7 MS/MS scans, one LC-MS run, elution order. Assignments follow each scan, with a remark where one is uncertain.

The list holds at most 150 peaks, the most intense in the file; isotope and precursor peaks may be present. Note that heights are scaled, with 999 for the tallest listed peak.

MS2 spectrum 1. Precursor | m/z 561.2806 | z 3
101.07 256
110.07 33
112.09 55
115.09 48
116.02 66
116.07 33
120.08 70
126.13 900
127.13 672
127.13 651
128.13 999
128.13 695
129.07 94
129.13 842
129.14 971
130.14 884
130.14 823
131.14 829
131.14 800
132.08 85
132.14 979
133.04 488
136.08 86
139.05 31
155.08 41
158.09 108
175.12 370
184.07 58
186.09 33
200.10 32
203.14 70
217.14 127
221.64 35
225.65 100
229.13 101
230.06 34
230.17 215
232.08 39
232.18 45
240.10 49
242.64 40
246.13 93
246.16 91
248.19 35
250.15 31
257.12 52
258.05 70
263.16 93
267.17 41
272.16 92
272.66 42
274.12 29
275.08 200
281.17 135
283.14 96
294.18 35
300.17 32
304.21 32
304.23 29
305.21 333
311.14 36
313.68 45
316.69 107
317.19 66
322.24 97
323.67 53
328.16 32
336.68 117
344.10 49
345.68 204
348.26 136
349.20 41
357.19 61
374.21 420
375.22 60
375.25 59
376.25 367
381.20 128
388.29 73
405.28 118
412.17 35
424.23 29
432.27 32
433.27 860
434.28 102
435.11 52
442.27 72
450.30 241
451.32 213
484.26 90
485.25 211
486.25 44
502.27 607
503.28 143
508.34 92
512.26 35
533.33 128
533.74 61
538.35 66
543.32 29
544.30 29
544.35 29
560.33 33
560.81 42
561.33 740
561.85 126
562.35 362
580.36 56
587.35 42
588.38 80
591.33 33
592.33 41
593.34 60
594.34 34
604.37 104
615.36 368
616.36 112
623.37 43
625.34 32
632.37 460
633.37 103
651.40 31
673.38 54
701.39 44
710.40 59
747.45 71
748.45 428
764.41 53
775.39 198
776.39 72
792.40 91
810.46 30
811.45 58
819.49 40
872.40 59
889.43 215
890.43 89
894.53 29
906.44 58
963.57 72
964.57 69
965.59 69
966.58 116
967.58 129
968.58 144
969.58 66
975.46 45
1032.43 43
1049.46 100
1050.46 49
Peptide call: (tmtpro)-QQAC(cam)NC(cam)IQGAAR via the M+1 peak (very strong, 99%)
Explained peaks:
128.13	tag reporter
132.14	tag reporter
129.14	tag reporter
126.13	tag reporter
130.14	tag reporter
433.27	b1
129.13	tag reporter
131.14	tag reporter
130.14	tag reporter
131.14	tag reporter
128.13	tag reporter
127.13	tag reporter
127.13	tag reporter
502.27	y5
133.04	imm C(cam)
632.37	b3
374.21	y4
175.12	y1
615.36	y6
305.21	cleaved tag
101.07	imm Q
889.43	y8
485.25	y5-NH3
275.08	C(cam)N internal
775.39	y7
503.28	y5 13C
533.33	a2
405.28	a1
616.36	y6 13C
158.09	y1-NH3
604.37	a3
633.37	b3 13C
434.28	b1 13C
229.13	y2-NH3
1049.46	y9
129.07	GA internal
246.13	C(cam)I-CO internal
246.16	y2
792.40	b4
890.43	y8 13C
776.39	y7 13C
357.19	y4-NH3
375.22	y4 13C
872.40	y8-NH3
906.44	b5
112.09	imm R-NH3
764.41	a4
435.11	C(cam)NC(cam) internal
257.12	QGA internal
1050.46	y9 13C
486.25	y5-NH3 13C
1032.43	y9-NH3
232.08	AC(cam) internal
186.09	QG internal
200.10	QA internal
300.17	y3-NH3
328.16	QGAA internal
274.12	C(cam)I internal
544.30	b2-NH3
543.32	b2-H2O

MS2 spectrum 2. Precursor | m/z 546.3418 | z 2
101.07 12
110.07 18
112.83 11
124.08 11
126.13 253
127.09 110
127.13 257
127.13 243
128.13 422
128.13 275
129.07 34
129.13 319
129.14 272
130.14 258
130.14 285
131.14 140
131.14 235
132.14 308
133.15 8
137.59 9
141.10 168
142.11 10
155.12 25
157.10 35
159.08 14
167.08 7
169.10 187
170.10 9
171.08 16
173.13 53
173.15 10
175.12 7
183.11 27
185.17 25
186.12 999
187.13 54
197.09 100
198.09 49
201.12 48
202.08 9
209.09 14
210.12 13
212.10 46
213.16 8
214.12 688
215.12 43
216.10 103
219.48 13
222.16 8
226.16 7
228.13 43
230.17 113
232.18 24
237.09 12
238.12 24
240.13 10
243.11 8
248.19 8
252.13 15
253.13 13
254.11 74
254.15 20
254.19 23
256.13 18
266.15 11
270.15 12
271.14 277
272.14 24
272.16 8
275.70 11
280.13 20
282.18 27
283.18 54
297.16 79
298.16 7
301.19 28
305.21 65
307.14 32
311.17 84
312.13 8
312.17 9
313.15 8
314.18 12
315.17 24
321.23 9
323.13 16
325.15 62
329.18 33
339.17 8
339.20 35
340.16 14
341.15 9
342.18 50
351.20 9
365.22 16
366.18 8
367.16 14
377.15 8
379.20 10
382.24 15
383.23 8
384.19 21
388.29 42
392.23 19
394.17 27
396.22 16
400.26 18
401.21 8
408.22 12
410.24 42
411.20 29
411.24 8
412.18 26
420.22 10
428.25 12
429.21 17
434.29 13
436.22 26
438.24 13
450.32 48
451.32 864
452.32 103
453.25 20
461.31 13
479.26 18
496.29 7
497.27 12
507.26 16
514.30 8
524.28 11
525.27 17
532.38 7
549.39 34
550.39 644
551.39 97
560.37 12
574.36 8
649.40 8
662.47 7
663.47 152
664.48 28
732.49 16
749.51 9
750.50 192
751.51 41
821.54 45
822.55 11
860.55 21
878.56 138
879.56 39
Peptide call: NVGASLVK(tmtpro) (very strong, 99%)
Explained peaks:
186.12	a2
451.32	y1
214.12	b2
550.39	y2
128.13	tag reporter
129.13	tag reporter
132.14	tag reporter
130.14	tag reporter
271.14	b3
128.13	tag reporter
129.14	tag reporter
130.14	tag reporter
127.13	tag reporter
126.13	tag reporter
127.13	tag reporter
131.14	tag reporter
750.50	y4
663.47	y3
131.14	tag reporter
878.56	y6
216.10	GAS internal
452.32	y1 13C
197.09	b2-NH3
551.39	y2 13C
254.11	b3-NH3
305.21	cleaved tag
325.15	b4-NH3
187.13	a2 13C
173.13	SL-CO internal
342.18	b4
198.09	GAS-H2O internal
201.12	SL internal
821.54	y5
228.13	VGA internal
215.12	b2 13C
751.51	y4 13C
879.56	y6 13C
157.10	VG internal
129.07	GA internal
329.18	GASL internal
411.20	b5-H2O
664.48	y3 13C
183.11	SL-H2O internal
412.18	b5-NH3
185.17	LV-CO internal
315.17	VGAS internal
272.14	b3 13C
860.55	y6-H2O
254.15	ASL-H2O internal
525.27	b6-NH3
429.21	b5
732.49	y4-H2O
159.08	AS internal
253.13	b3-H2O
434.29	y1-NH3
101.07	GA-CO internal
314.18	a4
524.28	b6-H2O
133.15	tag reporter
213.16	LV internal
401.21	a5
272.16	ASL internal
532.38	y2-H2O

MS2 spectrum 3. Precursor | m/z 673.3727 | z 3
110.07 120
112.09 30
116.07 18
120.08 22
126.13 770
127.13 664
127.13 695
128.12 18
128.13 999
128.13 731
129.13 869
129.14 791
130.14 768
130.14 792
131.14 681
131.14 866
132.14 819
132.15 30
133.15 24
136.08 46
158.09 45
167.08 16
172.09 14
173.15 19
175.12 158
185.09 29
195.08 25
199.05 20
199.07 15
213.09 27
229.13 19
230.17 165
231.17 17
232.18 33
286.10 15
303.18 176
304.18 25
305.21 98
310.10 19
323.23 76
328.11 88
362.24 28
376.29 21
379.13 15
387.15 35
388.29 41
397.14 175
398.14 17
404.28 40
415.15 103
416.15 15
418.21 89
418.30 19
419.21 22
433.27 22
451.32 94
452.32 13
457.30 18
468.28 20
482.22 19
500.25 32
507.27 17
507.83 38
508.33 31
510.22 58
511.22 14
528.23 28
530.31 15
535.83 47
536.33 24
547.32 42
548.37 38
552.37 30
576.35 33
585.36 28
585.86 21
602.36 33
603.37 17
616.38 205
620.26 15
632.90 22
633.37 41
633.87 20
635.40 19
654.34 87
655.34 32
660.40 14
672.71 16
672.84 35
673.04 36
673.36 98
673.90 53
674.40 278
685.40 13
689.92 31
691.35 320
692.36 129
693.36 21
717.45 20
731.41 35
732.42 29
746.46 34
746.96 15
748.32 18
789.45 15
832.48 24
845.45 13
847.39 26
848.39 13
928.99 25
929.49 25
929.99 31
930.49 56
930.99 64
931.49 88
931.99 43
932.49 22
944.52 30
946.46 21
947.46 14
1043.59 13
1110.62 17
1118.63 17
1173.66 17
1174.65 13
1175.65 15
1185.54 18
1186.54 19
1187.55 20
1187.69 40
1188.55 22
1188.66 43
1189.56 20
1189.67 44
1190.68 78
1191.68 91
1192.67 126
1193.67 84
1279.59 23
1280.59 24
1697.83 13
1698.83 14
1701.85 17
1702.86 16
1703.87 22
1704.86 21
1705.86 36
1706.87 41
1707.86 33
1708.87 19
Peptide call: (tmtpro)-K(tmtpro)GFEVVQSDDAGR via the M+2 peak (very strong, 99%)
Explained peaks:
128.13	tag reporter
129.13	tag reporter
131.14	tag reporter
132.14	tag reporter
130.14	tag reporter
129.14	tag reporter
126.13	tag reporter
130.14	tag reporter
128.13	tag reporter
127.13	tag reporter
131.14	tag reporter
127.13	tag reporter
303.18	y3
175.12	y1
305.21	cleaved tag
418.21	y4
535.83	b4 2+
158.09	y1-NH3
673.04	precursor 3+ 13C
576.35	b5-H2O 2+
689.92	b7-H2O 2+
132.15	tag reporter
112.09	imm R-NH3
585.36	b5 2+
847.39	y8
304.18	y3 13C
536.33	b4 2+ 13C
1280.59	y12 13C
133.15	tag reporter
1279.59	y12
120.08	imm F
419.21	y4 13C
585.86	b5 2+ 13C
946.46	y9
128.12	tag reporter
748.32	y7
672.71	precursor 3+
620.26	y6
947.46	y9 13C
848.39	y8 13C

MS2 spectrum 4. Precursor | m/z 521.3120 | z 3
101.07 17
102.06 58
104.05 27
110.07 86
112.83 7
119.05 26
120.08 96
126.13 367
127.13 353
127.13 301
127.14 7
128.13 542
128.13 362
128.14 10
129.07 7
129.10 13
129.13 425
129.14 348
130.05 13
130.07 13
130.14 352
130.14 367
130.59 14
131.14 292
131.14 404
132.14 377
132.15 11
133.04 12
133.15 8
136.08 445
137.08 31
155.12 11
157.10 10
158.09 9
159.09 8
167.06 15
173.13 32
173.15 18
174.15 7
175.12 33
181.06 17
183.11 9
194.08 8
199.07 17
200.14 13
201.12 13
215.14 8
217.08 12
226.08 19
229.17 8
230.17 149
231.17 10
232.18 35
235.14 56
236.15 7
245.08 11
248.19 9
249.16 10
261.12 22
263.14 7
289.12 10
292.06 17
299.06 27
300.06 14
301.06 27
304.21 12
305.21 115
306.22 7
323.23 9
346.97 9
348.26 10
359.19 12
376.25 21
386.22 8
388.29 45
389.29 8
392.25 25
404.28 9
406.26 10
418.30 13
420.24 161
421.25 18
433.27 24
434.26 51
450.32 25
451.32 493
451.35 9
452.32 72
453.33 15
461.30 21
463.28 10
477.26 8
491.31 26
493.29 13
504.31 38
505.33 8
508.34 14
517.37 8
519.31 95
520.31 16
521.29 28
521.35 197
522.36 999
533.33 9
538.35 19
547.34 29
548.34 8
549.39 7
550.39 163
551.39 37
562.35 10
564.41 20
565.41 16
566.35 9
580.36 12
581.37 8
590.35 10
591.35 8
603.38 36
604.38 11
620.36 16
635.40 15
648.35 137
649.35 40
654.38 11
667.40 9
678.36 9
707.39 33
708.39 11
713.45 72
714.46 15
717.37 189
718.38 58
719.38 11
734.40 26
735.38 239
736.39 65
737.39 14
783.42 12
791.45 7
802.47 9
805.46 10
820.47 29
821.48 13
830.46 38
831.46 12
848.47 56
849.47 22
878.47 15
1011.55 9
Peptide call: (tmtpro)-DVESIYVK(tmtpro) via the M+1 peak (very strong, 99%)
Explained peaks:
128.13	tag reporter
451.32	y1
136.08	imm Y
129.13	tag reporter
131.14	tag reporter
132.14	tag reporter
126.13	tag reporter
130.14	tag reporter
128.13	tag reporter
127.13	tag reporter
130.14	tag reporter
129.14	tag reporter
127.13	tag reporter
131.14	tag reporter
735.38	b4
717.37	b4-H2O
550.39	y2
420.24	b1
648.35	b3
305.21	cleaved tag
519.31	b2
452.32	y1 13C
713.45	y3
736.39	b4 13C
718.38	b4-H2O 13C
102.06	imm E
848.47	b5
235.14	YV-CO internal
649.35	b3 13C
830.46	b5-H2O
551.39	y2 13C
707.39	a4
173.13	SI-CO internal
137.08	imm Y 13C
820.47	a5
491.31	a2
392.25	a1
849.47	b5 13C
421.25	b1 13C
199.07	ES-H2O internal
620.36	a3
520.31	b2 13C
714.46	y3 13C
453.33	y1 13C2
737.39	b4 13C2
201.12	SI internal
821.48	a5 13C
831.46	b5-H2O 13C
217.08	ES internal
708.39	a4 13C
719.38	b4-H2O 13C2
132.15	tag reporter
128.14	tag reporter
183.11	SI-H2O internal
133.15	tag reporter
236.15	YV-CO internal 13C
263.14	YV internal
127.14	tag reporter
306.22	cleaved tag 13C

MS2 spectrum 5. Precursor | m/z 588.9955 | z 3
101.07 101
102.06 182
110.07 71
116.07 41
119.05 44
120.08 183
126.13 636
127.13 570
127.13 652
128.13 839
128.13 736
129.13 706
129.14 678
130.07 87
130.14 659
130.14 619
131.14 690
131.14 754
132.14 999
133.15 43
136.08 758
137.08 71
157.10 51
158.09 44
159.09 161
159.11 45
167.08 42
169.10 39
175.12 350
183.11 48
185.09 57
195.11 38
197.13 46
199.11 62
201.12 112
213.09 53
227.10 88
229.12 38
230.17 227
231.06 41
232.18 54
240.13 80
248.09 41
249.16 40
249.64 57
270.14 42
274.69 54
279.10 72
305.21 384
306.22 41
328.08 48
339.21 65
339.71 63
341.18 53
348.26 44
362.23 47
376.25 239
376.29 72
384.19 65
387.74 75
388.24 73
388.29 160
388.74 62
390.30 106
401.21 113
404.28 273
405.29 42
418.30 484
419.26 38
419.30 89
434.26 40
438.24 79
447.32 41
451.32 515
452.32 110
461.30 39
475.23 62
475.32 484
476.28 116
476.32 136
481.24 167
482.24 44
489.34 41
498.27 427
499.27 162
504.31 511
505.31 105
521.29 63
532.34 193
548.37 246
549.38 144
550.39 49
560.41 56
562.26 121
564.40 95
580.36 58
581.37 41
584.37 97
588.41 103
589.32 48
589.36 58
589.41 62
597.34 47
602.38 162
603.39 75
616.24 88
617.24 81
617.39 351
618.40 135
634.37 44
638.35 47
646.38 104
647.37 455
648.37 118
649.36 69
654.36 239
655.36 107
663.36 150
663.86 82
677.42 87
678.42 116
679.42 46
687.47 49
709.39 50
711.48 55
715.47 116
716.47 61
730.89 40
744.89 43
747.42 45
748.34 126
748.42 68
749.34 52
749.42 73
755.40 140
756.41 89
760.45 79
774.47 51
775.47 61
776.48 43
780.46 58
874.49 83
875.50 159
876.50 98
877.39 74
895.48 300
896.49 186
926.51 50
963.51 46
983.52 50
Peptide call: (tmtpro)-AQLYDLTGVPPER via the M+2 peak (very strong, 99%)
Explained peaks:
132.14	tag reporter
128.13	tag reporter
136.08	imm Y
131.14	tag reporter
128.13	tag reporter
129.13	tag reporter
131.14	tag reporter
129.14	tag reporter
130.14	tag reporter
127.13	tag reporter
126.13	tag reporter
130.14	tag reporter
127.13	tag reporter
504.31	b2
498.27	y4
305.21	cleaved tag
617.39	b3
175.12	y1
895.48	b5
376.25	b1
654.36	y6
896.49	b5 13C
102.06	imm E
481.24	y4-NH3
499.27	y4 13C
755.40	y7
618.40	b3 13C
401.21	y3
655.36	y6 13C
505.31	b2 13C
101.07	imm Q
756.41	y7 13C
137.08	imm Y 13C
384.19	y3-NH3
780.46	b4
249.64	y4 2+
983.52	y9
597.34	y5
158.09	y1-NH3
482.24	y4-NH3 13C
348.26	a1
133.15	tag reporter
306.22	cleaved tag 13C

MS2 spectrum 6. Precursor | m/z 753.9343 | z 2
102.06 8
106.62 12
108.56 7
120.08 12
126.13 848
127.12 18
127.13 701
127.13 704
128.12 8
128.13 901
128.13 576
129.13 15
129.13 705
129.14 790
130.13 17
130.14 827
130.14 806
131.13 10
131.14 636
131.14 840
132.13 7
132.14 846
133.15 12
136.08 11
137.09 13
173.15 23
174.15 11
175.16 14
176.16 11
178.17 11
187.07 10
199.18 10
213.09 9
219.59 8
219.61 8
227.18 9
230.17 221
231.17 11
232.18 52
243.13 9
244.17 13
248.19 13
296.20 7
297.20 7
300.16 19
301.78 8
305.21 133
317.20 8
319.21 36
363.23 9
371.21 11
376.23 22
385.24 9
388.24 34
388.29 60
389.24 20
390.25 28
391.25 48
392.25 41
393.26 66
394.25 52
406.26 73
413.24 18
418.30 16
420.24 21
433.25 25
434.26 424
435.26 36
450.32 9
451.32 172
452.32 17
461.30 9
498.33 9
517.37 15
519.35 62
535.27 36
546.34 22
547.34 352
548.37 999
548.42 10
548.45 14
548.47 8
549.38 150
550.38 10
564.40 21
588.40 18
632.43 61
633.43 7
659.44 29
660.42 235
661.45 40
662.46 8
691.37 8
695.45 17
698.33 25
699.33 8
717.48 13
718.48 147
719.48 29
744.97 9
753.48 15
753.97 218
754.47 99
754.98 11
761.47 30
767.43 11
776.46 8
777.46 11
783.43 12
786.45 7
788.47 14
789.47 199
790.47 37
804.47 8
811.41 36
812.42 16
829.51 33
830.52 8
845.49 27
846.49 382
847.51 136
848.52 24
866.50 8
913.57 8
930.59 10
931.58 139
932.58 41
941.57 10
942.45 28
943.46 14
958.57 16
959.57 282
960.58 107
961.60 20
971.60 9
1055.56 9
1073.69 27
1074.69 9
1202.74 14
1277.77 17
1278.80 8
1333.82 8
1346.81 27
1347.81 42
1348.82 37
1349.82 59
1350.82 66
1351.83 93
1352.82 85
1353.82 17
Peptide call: (tmtpro)-DDYLMIK(tmtpro) via the M+1 peak (moderate, 75%)
Explained peaks:
128.13	tag reporter
126.13	tag reporter
132.14	tag reporter
131.14	tag reporter
130.14	tag reporter
130.14	tag reporter
129.14	tag reporter
129.13	tag reporter
127.13	tag reporter
127.13	tag reporter
131.14	tag reporter
128.13	tag reporter
451.32	y1
305.21	cleaved tag
535.27	b2
811.41	b4
942.45	b5
698.33	b3
564.40	y2
420.24	b1
127.12	tag reporter
452.32	y1 13C
130.13	tag reporter
695.45	y3
812.42	b4 13C
129.13	tag reporter
943.46	b5 13C
133.15	tag reporter
136.08	imm Y
131.13	tag reporter
699.33	b3 13C

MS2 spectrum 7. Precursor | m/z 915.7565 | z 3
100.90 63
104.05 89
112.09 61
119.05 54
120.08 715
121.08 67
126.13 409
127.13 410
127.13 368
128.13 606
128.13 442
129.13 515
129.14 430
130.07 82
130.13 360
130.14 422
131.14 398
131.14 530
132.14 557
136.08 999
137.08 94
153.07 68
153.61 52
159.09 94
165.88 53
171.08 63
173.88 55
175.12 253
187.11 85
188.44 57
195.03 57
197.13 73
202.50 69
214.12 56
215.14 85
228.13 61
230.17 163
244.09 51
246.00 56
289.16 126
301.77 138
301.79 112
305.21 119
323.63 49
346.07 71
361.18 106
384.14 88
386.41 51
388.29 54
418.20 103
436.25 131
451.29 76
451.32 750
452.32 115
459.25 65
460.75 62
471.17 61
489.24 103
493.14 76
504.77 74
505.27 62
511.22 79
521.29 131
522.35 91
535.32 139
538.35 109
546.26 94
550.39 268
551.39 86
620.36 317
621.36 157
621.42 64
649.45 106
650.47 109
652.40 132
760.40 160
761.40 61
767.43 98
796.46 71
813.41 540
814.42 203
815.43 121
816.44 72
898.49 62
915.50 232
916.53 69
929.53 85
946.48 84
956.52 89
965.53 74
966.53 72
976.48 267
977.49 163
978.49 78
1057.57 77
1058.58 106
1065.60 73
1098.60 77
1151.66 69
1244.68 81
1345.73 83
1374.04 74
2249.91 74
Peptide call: (tmtpro)-MVYDYYASGAEDQWTLQENR via the M+2 peak (weak, 55%) or (tmtpro)-MVYDYYASGAEDQ(deam)WTLQENR via the M+1 peak (weak, 45%)
The 1 Da shift has two readings: isotope or deamidation.
Explained peaks (best match):
136.08	imm Y
128.13	tag reporter
132.14	tag reporter
813.41	b4
131.14	tag reporter
129.13	tag reporter
128.13	tag reporter
129.14	tag reporter
130.14	tag reporter
127.13	tag reporter
126.13	tag reporter
131.14	tag reporter
127.13	tag reporter
130.13	tag reporter
976.48	b5
175.12	y1
814.42	b4 13C
760.40	y6
535.32	b2
436.25	b1
289.16	y2
815.43	b4 13C2
305.21	cleaved tag
418.20	y3
159.09	imm W
546.26	y4
137.08	imm Y 13C
104.05	imm M
946.48	y7
112.09	imm R-NH3
761.40	y6 13C

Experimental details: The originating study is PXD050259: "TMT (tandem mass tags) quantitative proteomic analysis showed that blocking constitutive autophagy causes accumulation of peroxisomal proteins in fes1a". This sample is of Arabidopsis thaliana origin. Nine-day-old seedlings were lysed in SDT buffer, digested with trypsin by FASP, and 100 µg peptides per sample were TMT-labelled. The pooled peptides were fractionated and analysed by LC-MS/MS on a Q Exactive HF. Sample details: material: seedlings; medium: MS solid medium. Proteins were cut into peptides with trypsin. Instrument: Q Exactive HF, HCD.